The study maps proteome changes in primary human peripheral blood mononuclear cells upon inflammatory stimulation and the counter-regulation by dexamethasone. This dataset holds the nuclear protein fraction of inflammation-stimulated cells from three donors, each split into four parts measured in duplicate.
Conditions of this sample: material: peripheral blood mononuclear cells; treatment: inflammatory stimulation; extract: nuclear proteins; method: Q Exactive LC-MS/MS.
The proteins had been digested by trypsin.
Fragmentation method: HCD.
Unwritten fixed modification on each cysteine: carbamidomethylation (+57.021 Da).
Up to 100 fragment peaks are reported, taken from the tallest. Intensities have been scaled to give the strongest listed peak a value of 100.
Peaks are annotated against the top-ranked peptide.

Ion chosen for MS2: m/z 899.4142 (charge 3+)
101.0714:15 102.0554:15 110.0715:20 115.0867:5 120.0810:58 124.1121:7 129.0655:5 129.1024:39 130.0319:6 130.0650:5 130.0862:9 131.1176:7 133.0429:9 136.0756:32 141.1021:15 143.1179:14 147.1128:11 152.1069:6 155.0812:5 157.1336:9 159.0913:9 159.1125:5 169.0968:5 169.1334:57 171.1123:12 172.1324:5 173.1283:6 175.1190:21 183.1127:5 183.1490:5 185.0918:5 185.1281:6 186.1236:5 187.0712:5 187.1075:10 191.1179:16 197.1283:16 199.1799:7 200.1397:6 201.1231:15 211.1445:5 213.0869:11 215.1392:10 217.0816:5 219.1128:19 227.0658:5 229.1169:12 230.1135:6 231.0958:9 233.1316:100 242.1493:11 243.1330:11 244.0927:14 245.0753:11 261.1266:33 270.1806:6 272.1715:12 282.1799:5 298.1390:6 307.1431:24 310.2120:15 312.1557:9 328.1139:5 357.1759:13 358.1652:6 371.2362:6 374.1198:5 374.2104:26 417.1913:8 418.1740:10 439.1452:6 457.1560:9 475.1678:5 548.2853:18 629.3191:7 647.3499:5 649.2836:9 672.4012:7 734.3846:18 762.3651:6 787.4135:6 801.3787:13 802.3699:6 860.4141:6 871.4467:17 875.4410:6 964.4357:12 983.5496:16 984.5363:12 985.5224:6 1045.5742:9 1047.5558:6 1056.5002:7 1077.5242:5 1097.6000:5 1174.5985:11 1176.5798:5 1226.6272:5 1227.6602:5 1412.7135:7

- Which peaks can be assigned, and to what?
  101.0714 [immonium Q]; 102.0554 [immonium E]; 110.0715 [immonium H]; 120.0810 [immonium F]; 129.1024 [y1-H2O]; 130.0862 [y1-NH3]; 133.0429 [immonium C(cam)]; 147.1128 [y1]; 197.1283 [b2-CH4SO]; 233.1316 [a2]; 261.1266 [b2]; 307.1431 [y2]; 310.2120 [b3-CH4SO]; 374.1198 [internal EDE]; 374.2104 [b3]; 417.1913 [y3-H2O]; 418.1740 [y3-NH3]; 475.1678 [internal EDET]; 548.2853 [y4]; 647.3499 [y5]; 734.3846 [y6]; 860.4141 [y14(2+)]; 871.4467 [y7]; 984.5363 [y8]; 1097.6000 [y9]; 1412.7135 [y12]

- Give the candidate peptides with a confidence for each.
  M[Oxidation]IIEDETEFCGEELLHSVLQCK, 0.99

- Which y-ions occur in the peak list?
  y1, y2, y4, y5, y6, y7, y8, y9, y12 and y14.

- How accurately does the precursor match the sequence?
  Compared with the calculated m/z (899.4133), the error amounts to +1.0 ppm.